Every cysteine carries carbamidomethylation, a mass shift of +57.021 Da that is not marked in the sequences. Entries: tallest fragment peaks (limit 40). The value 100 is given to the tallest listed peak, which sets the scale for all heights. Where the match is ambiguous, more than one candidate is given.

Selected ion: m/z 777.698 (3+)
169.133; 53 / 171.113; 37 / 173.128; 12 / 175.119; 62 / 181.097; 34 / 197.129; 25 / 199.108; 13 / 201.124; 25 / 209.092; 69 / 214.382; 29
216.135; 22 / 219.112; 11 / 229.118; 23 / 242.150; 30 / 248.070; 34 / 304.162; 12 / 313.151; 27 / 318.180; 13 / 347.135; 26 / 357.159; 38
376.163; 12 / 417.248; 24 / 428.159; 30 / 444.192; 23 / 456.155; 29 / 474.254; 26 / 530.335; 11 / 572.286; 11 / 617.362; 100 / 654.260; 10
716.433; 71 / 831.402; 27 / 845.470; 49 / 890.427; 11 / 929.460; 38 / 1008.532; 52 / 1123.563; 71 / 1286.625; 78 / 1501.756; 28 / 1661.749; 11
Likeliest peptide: EPSCPVCSKYDYEVSLLER, highly likely
Modifications: only the fixed ones | Elemental formula: C100H155N25O35S2 | Explained intensity: 77% | Cleavages seen: 13 of 18 | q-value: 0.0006 | Precursor neutral mass: 2330.072 Da
Explained peaks: y1 +R 175.119; y2 +E 304.162; y3 +L 417.248; y4 +L 530.335; y5 +S 617.362; y6 +V 716.433; y7 +E 845.470; y8 +Y 1008.532; y9 +D 1123.563; y10 +Y 1286.625; y12 +SK 1501.756; y13^2 +C 831.402; y15^2 +PV 929.460; b2-18 209.092; b4-18 456.155; a2 199.108; int(PV-28) 169.133; int(SL-28) 173.128; int(PV) 197.129; int(SL) 201.124; int(SK) 216.135; int(EV) 229.118; int(SC) 248.070; int(CPV) 357.159; int(CSK) 376.163; int(SCPV) 444.192; int(PVCSK) 572.286

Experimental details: The analysed material came from Dreissena polymorpha. Enzymatic digestion was performed using trypsin. Which instrument? Q Exactive HF.